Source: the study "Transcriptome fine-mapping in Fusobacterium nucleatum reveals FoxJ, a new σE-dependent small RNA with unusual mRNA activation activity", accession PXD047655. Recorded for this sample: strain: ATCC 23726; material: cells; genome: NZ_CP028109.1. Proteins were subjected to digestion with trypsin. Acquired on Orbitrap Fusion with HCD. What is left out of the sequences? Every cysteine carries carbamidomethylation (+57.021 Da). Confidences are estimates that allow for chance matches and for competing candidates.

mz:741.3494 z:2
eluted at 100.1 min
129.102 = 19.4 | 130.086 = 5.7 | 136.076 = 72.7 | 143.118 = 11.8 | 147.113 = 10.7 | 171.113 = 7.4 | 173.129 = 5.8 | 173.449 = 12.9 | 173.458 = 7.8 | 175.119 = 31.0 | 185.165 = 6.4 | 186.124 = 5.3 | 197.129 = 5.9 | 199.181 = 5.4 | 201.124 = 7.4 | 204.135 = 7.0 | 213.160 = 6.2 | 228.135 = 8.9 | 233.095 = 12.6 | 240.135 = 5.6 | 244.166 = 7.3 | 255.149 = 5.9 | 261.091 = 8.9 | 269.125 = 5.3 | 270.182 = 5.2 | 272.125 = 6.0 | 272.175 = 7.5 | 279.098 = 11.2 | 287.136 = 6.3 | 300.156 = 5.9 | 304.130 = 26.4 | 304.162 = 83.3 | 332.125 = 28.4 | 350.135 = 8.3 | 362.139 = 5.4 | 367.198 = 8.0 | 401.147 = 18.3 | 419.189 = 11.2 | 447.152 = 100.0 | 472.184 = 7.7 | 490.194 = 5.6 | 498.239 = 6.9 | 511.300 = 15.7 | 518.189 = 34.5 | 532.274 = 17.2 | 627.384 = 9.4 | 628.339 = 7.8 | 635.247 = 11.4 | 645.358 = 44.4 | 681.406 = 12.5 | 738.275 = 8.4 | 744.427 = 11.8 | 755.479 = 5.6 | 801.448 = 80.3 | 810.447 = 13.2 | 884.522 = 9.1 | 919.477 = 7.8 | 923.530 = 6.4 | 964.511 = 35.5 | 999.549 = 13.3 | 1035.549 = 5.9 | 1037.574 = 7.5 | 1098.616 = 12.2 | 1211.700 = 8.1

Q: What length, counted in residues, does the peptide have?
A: The peptide is 13 residues long.

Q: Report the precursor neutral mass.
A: Mass (neutral) 1480.684 Da, computed as (m/z − 1.00728) × 2.

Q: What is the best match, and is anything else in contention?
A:
1. (-17.03)-QGYDAYGVILDER, probability 99%

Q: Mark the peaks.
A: [(136.076, "imm. Y"), (175.119, "y1"), (185.165, "int(VI-CO)"), (213.160, "int(VI)"), (270.182, "int(GVI)"), (279.098, "int(YD)"), (287.136, "y2-NH3"), (304.130, "a3"), (304.162, "y2"), (332.125, "b3"), (350.135, "int(YDA)"), (419.189, "y3"), (447.152, "b4"), (490.194, "a5"), (518.189, "b5"), (532.274, "y4"), (645.358, "y5"), (738.275, "b7"), (744.427, "y6"), (801.448, "y7"), (964.511, "y8"), (1035.549, "y9")]

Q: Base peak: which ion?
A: m/z 447.152 represents b4, namely the first 4 residues (QGYD), charge 1+.

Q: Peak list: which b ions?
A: b3, b4, b5 and b7.